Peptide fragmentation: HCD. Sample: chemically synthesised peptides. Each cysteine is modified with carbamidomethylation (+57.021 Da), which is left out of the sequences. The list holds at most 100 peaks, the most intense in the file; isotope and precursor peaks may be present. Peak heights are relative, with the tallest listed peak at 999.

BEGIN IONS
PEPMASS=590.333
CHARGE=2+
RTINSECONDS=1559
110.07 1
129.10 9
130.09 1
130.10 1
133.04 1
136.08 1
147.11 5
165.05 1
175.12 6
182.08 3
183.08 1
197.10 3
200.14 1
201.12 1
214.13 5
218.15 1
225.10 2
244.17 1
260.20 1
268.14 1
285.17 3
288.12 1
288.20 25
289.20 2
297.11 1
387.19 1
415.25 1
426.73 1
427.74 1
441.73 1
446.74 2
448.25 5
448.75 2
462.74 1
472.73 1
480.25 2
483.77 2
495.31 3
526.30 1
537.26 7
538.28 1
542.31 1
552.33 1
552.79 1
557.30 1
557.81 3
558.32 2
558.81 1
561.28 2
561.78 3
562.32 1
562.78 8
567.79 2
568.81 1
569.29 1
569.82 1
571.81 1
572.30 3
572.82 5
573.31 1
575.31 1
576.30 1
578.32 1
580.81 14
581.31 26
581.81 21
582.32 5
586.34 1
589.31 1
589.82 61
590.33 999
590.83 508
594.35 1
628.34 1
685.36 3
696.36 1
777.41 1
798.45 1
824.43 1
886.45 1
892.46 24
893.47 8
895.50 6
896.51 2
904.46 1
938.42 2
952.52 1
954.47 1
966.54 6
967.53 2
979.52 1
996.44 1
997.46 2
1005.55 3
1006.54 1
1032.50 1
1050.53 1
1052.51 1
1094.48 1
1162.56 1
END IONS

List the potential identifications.
1. GRAPLGPQDLR (high, 99%)

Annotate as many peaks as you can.
590.33 parent²⁺ | 590.83 parent²⁺ 13C | 288.20 y2 | 892.46 b9 | 893.47 b9 13C | 895.50 y8 | 175.12 y1 | 966.54 y9 | 214.13 b2 | 448.25 y8²⁺ | 285.17 b3 | 197.10 b2-NH3 | 1005.55 b10 | 685.36 y6 | 495.31 b5 | 289.20 y2 13C | 483.77 y9²⁺ | 967.53 y9 13C | 446.74 b9²⁺ | 448.75 y8²⁺ 13C | 628.34 y5 | 552.33 b6 | 798.45 y7 | 268.14 b3-NH3